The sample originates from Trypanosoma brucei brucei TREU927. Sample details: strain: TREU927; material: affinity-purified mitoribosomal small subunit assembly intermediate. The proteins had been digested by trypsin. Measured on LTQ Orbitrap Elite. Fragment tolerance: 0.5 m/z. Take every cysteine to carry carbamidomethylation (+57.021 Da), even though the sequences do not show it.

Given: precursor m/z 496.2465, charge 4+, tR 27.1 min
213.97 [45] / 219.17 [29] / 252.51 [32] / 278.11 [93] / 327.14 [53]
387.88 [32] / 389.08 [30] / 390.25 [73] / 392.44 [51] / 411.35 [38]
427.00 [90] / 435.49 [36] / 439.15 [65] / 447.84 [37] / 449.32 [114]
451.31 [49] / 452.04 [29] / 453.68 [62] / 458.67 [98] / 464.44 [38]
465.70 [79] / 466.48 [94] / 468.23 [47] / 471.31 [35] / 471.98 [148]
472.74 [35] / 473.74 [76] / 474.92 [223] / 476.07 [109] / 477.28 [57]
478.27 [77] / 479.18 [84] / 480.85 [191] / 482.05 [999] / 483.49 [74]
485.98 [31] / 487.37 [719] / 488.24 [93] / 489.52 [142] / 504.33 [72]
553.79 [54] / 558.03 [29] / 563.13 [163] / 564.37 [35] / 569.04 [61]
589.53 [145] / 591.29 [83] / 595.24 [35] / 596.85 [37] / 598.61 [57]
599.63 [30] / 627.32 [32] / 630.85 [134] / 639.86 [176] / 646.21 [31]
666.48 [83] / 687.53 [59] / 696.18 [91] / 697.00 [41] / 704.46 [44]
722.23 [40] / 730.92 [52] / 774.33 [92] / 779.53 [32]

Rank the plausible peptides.
RFFADKPDEATLSPEMK [0.99]

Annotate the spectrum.
* 278.11 = y2
* 427.00 = b11 3+
* 449.32 = y12 3+
* 451.31 = b3
* 487.37 = y4-NH3 or y13 3+
* 489.52 = b8 2+
* 589.53 = b10 2+
* 591.29 = y5
* 630.85 = b11-H2O 2+
* 639.86 = b11 2+
* 696.18 = b12 2+
* 704.46 = y6